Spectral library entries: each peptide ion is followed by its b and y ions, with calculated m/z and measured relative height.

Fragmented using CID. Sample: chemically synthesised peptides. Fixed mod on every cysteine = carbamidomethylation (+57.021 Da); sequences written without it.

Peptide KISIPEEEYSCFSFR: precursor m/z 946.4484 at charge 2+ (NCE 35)
- 322.187/1 = y2
- 329.218/1 = b3
- 399.224/1 = b7++
- 409.219/2 = y3
- 442.302/10 = b4
- 463.745/1 = b8++
- 539.355/1 = b5
- 545.277/1 = b9++
- 548.232/1 = y8++
- 556.288/3 = y4
- 668.398/2 = b6
- 677.274/1 = y10++
- 716.318/4 = y5
- 725.801/17 = y11++
- 742.342/1 = b12++
- 782.343/2 = y12++
- 797.440/3 = b7
- 803.350/8 = y6
- 825.859/1 = y13++
- 859.393/1 = b14++
- 882.401/9 = y14++
- 926.483/5 = b8
- 966.414/8 = y7
- 1089.546/2 = b9
- 1095.456/8 = y8
- 1176.578/1 = b10
- 1224.499/8 = y9
- 1336.609/1 = b11
- 1353.542/3 = y10
- 1450.594/100 = y11
- 1483.677/1 = b12
- 1563.678/3 = y12
- 1570.709/1 = b13
- 1650.710/11 = y13
- 1717.778/1 = b14
- 1763.795/2 = y14

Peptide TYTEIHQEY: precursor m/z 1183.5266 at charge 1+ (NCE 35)
- 366.166/1 = b3
- 439.182/3 = y3
- 495.209/4 = b4
- 576.241/51 = y4
- 608.293/5 = b5
- 689.325/15 = y5
- 745.352/48 = b6
- 818.368/5 = y6
- 873.410/71 = b7
- 919.416/14 = y7
- 1002.453/100 = b8
- 1082.479/1 = y8

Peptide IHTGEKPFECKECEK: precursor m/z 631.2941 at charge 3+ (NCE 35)
- 205.113/1 = b4++
- 218.597/1 = y3++
- 251.150/23 = b2
- 276.155/1 = y2
- 283.118/1 = y4++
- 333.682/1 = b6++
- 347.165/1 = y5++
- 352.198/3 = b3
- 382.208/1 = b7++
- 409.219/1 = b4
- 427.181/4 = y6++
- 436.186/2 = y3
- 520.264/2 = b9++
- 538.262/6 = b5
- 565.229/3 = y4
- 565.236/3 = y8++
- 600.279/5 = b10++
- 664.327/1 = b11++
- 666.357/1 = b6
- 677.810/7 = y10++
- 693.324/2 = y5
- 728.848/1 = b12++
- 742.331/4 = y11++
- 763.410/1 = b7
- 770.842/29 = y12++
- 808.863/2 = b13++
- 821.366/100 = y13++
- 853.354/2 = y6
- 873.385/6 = b14++
- 889.895/2 = y14++
- 910.478/1 = b8
- 982.397/1 = y7
- 1039.521/1 = b9
- 1129.465/1 = y8
- 1199.551/1 = b10
- 1226.518/2 = y9
- 1354.613/1 = y10